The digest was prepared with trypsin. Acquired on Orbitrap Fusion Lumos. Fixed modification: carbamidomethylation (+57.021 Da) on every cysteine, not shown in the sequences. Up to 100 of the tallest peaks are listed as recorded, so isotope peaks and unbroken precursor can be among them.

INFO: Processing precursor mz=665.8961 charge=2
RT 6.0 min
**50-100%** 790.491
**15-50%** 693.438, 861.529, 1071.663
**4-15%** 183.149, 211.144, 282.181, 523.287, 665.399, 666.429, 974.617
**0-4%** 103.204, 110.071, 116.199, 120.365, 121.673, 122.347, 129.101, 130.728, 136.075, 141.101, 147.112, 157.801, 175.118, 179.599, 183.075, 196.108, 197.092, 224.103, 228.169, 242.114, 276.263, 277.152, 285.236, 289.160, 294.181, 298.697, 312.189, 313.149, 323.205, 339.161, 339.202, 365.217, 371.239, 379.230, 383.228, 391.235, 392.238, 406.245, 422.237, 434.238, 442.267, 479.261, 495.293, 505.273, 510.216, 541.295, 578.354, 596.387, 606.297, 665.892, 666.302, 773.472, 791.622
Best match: GTTPLAPPPKPVR [very high, 99%]
PTMs: none | Monoisotopic mass: 1329.7769 Da | Cleavages seen: 8 of 12 | Measured neutral mass: 1329.778 Da | Stretches of unproven order: G1-T3, P9-K10, P11-V12
What each peak is:
- 175.118: y1
- 183.149: PL-CO internal
- 211.144: PL internal
- 242.114: b3-H2O
- 282.181: PLA internal
- 294.181: TPL-H2O internal
- 312.189: TPL internal
- 323.205: PPK internal
- 339.161: b4-H2O
- 371.239: y3
- 379.230: PLAP internal
- 383.228: TPLA internal
- 523.287: b6-H2O
- 541.295: b6
- 596.387: y5
- 665.892: prec++
- 693.438: y6
- 773.472: y7-NH3
- 790.491: y7
- 861.529: y8
- 974.617: y9
- 1071.663: y10